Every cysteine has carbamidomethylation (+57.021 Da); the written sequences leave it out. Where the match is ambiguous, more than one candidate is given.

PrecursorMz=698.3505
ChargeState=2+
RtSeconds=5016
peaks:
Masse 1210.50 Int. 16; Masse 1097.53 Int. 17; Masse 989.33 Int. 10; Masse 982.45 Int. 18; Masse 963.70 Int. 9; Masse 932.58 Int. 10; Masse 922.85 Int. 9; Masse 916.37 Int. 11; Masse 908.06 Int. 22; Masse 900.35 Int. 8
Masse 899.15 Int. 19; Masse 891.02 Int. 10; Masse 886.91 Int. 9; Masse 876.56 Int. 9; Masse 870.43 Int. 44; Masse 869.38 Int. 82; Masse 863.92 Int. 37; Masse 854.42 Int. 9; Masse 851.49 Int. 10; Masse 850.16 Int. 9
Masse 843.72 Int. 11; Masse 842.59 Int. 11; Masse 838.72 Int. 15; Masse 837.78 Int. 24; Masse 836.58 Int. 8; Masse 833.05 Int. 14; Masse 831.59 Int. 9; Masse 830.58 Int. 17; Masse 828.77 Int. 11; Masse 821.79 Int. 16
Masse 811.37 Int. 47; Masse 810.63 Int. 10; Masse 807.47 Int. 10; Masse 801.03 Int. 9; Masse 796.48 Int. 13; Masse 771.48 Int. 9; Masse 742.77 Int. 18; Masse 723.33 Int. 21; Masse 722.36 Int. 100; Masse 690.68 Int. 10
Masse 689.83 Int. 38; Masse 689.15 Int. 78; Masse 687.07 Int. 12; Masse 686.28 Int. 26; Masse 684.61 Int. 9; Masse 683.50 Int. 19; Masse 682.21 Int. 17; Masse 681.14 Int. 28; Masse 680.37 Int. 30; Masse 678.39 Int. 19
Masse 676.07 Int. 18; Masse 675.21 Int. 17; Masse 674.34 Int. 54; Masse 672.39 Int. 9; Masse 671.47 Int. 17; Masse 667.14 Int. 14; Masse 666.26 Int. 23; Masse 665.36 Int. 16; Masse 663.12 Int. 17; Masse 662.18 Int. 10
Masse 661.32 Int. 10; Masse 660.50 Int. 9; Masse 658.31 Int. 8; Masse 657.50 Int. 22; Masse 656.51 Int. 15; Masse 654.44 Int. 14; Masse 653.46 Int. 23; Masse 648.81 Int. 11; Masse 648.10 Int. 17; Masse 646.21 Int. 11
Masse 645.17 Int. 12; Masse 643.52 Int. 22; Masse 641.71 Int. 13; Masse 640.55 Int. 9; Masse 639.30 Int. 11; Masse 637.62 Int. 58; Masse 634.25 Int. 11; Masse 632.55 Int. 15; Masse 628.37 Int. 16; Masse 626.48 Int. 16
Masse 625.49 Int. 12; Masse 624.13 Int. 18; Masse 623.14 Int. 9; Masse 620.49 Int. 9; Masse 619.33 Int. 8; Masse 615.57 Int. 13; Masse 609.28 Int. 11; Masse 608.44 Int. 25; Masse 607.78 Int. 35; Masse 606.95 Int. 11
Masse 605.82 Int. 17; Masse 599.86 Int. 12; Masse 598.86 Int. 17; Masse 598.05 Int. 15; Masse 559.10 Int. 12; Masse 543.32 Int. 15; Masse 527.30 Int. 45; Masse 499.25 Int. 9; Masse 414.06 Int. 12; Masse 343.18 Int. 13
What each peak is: 625.49 -> y5, 722.36 -> y6, 869.38 -> y7, 982.45 -> y8, 1097.53 -> y9, 1210.50 -> y10, 414.06 -> b4, 527.30 -> b5, 674.34 -> b6, 771.48 -> b7, 842.59 -> b8, 607.78 -> b11++, 499.25 -> a5, 689.15 -> p-H2O++, 675.21 -> b6 M+1, 723.33 -> y6 M+1, 870.43 -> y7 M+1
ID: GQLDIFPARDTY
How sure: 0.99
Mods: none | Theoretical neutral mass: 1394.6830 Da | Precursor error: +2.4 ppm | Bonds covered: 8 of 11 | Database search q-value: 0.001 | Protein: Mucin-1 (MUC1, P15941) | Location: 1192-1203 | Species: Homo sapiens | Residues the ladder does not order: G1-Q2, R9-T11

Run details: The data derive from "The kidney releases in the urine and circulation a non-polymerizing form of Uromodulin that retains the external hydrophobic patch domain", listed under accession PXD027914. In terms of species, the sample is from Homo sapiens. The sample: method: Orbitrap Fusion Lumos, chymotrypsin digest, CID. Cleavage enzyme: chymotrypsin. The peptide ions were fragmented by CID. Fragment m/z values are accurate only to about 0.5.